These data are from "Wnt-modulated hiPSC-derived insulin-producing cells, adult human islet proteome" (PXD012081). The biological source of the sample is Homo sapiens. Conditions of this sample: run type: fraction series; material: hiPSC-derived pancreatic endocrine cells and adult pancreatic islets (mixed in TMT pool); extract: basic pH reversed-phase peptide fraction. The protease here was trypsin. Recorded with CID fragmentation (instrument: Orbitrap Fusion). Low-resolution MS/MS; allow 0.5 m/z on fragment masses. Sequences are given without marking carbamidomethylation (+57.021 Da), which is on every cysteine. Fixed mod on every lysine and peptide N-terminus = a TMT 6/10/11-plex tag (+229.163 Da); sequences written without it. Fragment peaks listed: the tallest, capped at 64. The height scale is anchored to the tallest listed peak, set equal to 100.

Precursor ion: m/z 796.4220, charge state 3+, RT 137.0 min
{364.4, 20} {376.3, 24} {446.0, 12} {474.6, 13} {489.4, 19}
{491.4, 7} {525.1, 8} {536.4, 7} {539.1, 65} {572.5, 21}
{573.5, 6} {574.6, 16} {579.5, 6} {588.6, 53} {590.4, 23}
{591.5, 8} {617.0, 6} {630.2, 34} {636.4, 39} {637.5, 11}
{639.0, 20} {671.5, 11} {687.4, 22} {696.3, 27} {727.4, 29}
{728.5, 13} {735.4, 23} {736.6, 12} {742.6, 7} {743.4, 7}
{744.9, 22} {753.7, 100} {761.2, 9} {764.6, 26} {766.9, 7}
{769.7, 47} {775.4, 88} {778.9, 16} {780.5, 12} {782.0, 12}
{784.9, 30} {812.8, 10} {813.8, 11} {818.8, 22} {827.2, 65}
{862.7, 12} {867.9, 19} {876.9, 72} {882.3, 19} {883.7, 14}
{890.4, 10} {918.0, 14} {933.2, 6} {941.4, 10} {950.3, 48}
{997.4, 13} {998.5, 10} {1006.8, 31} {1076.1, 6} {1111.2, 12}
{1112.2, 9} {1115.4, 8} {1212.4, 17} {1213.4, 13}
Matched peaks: b12^2 at 753.7, b14^2 at 876.9, b8^2 at 539.1, b13^2 at 827.2, b9^2 at 588.6, b15^2 at 950.3, y3 at 636.4, b16^2 at 1006.8, b5 at 727.4, y1 at 376.3, b4 at 590.4, y4 at 735.4, b10^2 at 639.0, b5^2 at 364.4, y2 at 489.4, b5 M+1 at 728.5, b6^2 at 446.0, y3 M+1 at 637.5, b6 at 890.4, b4 M+1 at 591.5, b3 at 491.4, b9-H2O^2 at 579.5
Best hit: GGFVHYGEVTNDFVM[Oxidation]LK - 0.99
Mods: oxidation on M15; Formula: C104[13C]8H169N23[15N]2O30S; Monoisotopic mass: 2386.2397 Da; Error: +1.9 ppm; Explained intensity: 50%; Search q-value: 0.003; Observed mass: 2386.244 Da; Order not shown by the fragments: G1-F3, G7-E8, N11-D12